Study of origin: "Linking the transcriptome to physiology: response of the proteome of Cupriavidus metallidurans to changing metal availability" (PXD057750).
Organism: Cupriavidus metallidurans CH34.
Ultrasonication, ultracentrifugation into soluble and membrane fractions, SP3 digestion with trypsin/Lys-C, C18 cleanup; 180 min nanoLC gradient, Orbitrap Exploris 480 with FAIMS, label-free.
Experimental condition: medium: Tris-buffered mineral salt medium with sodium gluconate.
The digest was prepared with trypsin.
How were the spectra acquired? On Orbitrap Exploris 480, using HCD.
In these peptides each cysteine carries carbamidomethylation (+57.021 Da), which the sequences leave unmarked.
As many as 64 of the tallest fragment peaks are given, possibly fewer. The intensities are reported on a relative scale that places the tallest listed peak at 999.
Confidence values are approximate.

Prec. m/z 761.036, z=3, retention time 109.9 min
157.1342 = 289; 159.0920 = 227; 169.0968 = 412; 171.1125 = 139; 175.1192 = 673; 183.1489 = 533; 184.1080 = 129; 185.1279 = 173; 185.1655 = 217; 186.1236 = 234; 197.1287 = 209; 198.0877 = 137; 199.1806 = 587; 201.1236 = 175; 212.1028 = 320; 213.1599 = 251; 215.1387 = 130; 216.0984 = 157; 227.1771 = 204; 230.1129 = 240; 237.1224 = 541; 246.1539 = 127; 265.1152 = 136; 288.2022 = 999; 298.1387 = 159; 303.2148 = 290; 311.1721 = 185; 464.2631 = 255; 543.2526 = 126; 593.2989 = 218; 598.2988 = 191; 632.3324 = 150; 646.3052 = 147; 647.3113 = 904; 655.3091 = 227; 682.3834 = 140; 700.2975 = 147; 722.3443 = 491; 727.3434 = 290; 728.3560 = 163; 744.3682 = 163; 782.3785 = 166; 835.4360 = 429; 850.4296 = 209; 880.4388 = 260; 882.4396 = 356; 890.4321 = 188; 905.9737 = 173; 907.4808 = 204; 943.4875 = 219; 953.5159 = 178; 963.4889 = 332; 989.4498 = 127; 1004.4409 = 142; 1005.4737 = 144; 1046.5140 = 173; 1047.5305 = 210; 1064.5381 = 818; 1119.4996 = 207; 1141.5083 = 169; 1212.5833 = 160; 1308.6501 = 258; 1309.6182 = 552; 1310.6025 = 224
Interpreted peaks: 175.12 (y(1)), 246.15 (y(2)), 464.26 (y(4)), 593.30 (y(5)), 598.30 (b(5)), 722.34 (y(6)), 727.34 (b(6)), 835.44 (y(7)), 890.43 (y(15)-NH3 2+), 963.49 (y(8)), 1004.44 (b(8)), 1046.51 (y(9)-H2O), 1047.53 (y(9)-NH3), 1064.54 (y(9))
Matches:
- HTM[+15.9949]VLEYNNVTQLEEAFAR (prob. 99%)
Matched intensity: 26%
Bond coverage: 11 of 18
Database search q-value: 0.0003
From protein: Glutamate-1-semialdehyde 2,1-aminomutase (hemL, Q1LQM3)
Precursor neutral mass: 2280.086 Da